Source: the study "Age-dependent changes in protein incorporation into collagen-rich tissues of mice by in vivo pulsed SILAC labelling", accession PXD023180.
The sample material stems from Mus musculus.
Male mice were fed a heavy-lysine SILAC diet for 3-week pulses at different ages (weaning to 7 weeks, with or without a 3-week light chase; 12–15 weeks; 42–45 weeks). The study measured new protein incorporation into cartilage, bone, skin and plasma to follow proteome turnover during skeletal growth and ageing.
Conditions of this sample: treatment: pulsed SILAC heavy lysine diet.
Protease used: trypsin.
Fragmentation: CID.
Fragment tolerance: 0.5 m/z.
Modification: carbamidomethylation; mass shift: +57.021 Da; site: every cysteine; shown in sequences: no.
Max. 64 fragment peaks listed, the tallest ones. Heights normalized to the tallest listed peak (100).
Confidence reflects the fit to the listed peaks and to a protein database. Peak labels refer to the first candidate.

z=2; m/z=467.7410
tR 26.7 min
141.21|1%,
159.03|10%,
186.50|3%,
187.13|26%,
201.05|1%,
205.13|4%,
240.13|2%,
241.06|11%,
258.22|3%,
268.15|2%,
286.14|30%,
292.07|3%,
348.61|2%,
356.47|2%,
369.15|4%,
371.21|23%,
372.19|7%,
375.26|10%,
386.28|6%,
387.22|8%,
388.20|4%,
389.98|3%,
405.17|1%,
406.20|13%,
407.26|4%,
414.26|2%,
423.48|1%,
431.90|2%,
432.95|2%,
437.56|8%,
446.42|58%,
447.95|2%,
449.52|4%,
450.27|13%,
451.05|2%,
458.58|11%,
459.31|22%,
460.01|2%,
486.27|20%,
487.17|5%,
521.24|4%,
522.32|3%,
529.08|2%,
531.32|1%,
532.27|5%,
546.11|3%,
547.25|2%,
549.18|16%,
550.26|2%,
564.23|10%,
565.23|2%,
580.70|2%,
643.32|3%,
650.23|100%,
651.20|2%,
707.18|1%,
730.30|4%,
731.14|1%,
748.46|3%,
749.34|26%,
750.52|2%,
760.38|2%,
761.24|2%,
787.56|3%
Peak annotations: {"b2-H2O": 187.13, "b2": 205.13, "b3": 292.07, "y3": 371.21, "y3 isotope": 372.19, "precursor-H2O 2+": 458.58, "y4": 486.27, "y4 isotope": 487.17, "b5": 564.23, "b5 isotope": 565.23, "y6": 730.30, "y6 isotope": 731.14, "b7": 760.38}
Leading candidate: FGSR[Deamidated]DPVR, 0.90
Formula: C40H63N13O13 | Explained intensity: 22% | Backbone bonds with an ion: 5 of 7 | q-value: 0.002 | Source protein: Glycogen phosphorylase, muscle form (Pygm, Q9WUB3) | Protein positions: 317-324 | Observed mass: 933.467 Da | Residues the ladder does not order: F1-G2, P6-V7